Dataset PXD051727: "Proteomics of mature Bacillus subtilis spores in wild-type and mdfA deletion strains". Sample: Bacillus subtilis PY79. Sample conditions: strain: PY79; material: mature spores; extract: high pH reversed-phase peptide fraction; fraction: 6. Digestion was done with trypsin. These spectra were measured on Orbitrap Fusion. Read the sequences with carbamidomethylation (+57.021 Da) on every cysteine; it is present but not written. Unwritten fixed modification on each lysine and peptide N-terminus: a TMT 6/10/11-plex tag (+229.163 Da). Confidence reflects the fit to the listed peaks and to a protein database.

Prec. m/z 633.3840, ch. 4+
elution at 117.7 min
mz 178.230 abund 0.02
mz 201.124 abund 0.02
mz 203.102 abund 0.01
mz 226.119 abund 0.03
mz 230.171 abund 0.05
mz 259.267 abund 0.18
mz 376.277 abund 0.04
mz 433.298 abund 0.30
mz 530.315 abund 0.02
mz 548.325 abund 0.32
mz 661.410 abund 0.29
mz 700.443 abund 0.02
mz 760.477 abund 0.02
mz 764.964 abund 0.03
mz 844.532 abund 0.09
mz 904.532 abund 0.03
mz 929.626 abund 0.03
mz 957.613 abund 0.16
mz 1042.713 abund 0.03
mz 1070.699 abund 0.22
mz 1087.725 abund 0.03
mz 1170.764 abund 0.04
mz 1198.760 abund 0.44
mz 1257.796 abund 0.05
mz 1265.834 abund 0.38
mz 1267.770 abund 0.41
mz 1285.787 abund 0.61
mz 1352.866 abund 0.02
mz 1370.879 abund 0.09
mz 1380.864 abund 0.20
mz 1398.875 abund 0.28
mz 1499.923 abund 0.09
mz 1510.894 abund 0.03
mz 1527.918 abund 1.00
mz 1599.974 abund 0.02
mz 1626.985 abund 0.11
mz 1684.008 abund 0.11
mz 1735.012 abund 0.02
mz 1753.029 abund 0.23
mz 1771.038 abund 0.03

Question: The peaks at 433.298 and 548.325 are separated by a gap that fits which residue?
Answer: Spacing 115.027 -> aspartate (D), residue mass 115.027.

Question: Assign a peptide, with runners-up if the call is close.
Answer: KQELLQSLEVGSVLDGK (confidence 0.99)

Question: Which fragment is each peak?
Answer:
| m/z | ion |
|---|---|
| 376.277 | y1 |
| 433.298 | y2 |
| 548.325 | y3 |
| 661.410 | y4 |
| 760.477 | y5 |
| 904.532 | y7 |
| 844.532 | b3 |
| 957.613 | b4 |
| 1070.699 | b5 |
| 1198.760 | b6 |
| 1285.787 | b7 |
| 1398.875 | b8 |
| 1527.918 | b9 |
| 1626.985 | b10 |
| 1684.008 | b11 |
| 1771.038 | b12 |
| 530.315 | y3-H2O |
| 1267.770 | b7-H2O |
| 1380.864 | b8-H2O |
| 1510.894 | b9-NH3 |
| 1753.029 | b12-H2O |
| 929.626 | a4 |
| 1170.764 | a6 |
| 1257.796 | a7 |
| 1370.879 | a8 |
| 1499.923 | a9 |
| 201.124 | int(SL) |
| 230.171 | tag ion |

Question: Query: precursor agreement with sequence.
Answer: Calculation gives m/z 633.3819, hence an error of +3.3 ppm.

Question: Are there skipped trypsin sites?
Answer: 1, located after K1.

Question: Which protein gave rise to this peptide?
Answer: Small ribosomal subunit protein bS1 homolog (ypfD, P38494), residues 178 to 194.

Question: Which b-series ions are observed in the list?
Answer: b3, b4, b5, b6, b7, b8, b9, b10, b11 and b12.